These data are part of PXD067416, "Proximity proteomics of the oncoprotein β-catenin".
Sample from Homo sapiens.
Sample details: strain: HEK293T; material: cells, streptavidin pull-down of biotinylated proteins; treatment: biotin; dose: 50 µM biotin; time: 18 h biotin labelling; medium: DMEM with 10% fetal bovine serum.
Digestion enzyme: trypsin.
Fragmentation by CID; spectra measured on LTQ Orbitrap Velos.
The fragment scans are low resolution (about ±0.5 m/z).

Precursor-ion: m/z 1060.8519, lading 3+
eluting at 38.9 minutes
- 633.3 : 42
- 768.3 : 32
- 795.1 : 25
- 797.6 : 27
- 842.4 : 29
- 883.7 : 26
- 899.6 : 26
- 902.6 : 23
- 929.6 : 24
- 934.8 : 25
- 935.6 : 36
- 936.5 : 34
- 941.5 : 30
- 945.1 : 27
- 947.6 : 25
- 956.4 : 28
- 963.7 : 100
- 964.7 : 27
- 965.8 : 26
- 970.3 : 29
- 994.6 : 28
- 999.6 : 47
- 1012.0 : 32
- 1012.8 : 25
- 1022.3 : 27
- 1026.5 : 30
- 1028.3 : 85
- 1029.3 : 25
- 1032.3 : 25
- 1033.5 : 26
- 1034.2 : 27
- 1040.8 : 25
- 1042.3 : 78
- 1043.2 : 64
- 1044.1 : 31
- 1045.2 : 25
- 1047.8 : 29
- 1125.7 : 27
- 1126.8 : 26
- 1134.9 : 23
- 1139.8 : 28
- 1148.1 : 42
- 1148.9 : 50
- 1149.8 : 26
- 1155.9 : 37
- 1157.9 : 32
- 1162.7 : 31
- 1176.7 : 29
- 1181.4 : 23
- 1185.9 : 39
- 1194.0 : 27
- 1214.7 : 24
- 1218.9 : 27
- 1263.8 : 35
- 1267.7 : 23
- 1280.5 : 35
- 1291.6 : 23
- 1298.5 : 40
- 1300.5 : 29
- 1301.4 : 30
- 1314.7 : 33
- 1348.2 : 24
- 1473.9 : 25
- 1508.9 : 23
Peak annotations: 994.6 (y9); 935.6 (y16(2+)); 1176.7 (y21(2+)); 956.4 (b8); 1012.0 (b18(2+)); 1300.5 (b23(2+)); 1291.6 (b23-H2O(2+)); 1473.9 (b26(2+) or b13)
Candidate: LLAETHYQLGLAYGYNSQYDEAVAQFSK as its M+1 isotope - doubtful
Precursor neutral mass: 3179.534 Da (M+1 peak)